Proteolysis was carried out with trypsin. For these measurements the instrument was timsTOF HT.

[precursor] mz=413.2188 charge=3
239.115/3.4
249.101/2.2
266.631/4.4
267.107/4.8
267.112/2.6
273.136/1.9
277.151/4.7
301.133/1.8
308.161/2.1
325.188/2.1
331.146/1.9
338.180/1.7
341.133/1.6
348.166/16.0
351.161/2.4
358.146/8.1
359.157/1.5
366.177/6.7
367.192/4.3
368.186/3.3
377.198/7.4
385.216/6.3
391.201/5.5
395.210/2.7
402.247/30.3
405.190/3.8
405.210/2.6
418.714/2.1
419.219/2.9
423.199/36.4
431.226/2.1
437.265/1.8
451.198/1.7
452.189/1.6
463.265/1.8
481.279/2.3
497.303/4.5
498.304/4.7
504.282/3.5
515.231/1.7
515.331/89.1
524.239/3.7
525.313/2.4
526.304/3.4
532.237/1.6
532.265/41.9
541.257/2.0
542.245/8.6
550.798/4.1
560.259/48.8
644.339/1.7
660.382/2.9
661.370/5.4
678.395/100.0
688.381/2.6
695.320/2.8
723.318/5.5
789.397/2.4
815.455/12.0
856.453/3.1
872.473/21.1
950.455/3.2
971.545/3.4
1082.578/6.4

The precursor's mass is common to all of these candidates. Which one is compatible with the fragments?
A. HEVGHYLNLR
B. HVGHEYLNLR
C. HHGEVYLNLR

Best fit: A

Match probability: 0.99
Labelled peaks:
239.115 a2
249.101 b2-H2O
267.107 b2
338.180 a3
348.166 b3-H2O
366.177 b3
385.216 y3-NH3
391.201 int(YLN)
402.247 y3
405.190 b4-H2O
418.714 b7(2+)
423.199 b4
498.304 y4-NH3
504.282 int(YLNL)
515.331 y4
532.265 b9(2+)
542.245 b5-H2O
550.798 y9(2+)
560.259 b5
661.370 y5-NH3
678.395 y5
723.318 b6
815.455 y6
872.473 y7
950.455 b8
971.545 y8
1082.578 y9-H2O